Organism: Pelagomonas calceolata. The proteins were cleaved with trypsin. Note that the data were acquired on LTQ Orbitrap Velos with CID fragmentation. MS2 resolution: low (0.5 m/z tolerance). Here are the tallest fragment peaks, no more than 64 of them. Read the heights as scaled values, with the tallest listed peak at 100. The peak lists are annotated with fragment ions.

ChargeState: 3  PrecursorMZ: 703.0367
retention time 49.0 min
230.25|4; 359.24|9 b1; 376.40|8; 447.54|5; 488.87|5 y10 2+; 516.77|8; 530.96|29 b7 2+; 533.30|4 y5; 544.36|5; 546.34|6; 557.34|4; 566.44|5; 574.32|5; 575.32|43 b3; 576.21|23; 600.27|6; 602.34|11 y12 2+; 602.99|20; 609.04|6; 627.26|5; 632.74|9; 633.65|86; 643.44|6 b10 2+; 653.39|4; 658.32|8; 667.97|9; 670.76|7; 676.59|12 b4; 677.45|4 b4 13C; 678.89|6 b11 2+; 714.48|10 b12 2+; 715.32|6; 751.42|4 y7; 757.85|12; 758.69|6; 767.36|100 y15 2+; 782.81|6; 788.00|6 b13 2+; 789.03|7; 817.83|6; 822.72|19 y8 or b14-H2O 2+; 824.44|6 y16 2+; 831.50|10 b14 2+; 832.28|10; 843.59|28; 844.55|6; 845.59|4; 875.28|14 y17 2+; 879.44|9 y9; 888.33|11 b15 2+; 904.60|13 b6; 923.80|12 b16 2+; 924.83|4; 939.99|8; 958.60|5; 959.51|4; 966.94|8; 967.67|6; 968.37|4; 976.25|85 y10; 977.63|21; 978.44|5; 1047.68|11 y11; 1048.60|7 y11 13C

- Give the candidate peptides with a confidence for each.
  (+229.16)-ETDTVERAPGAAFSLASR
ID confidence: 99%

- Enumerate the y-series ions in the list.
  y5, y7, y9, y10, y11, y12, y15, y16 and y17.

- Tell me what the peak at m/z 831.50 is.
  The m/z 831.50 peak is b14 2+, meaning the first 14 residues (ETDTVERAPGAAFS), charge 2+.

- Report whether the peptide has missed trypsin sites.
  After R7; 1 in total.